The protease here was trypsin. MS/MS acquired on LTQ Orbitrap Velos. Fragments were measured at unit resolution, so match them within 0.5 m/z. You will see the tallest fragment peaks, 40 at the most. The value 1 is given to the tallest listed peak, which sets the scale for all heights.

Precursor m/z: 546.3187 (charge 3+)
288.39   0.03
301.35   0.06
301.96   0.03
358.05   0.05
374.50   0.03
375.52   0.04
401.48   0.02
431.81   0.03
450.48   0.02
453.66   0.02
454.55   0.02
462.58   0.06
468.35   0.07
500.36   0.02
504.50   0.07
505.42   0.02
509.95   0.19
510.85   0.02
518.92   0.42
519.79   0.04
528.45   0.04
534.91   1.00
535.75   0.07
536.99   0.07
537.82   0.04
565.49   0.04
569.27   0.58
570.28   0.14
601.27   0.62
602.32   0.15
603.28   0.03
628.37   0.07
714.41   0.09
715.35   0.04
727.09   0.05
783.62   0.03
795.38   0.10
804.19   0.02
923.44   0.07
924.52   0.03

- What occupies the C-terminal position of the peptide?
  Arginine, i.e. R.

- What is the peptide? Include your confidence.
  ALLRDPEKLPESLR (99%)

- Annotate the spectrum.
  509.95,b9-H2O^2
518.92,b9^2
534.91,y9^2
569.27,b5
570.28,b5 iso1
601.27,y5
602.32,y5 iso1
714.41,y6
715.35,y6 iso1
727.09,y12^2
783.62,y13^2
795.38,b7
923.44,b8
924.52,b8 iso1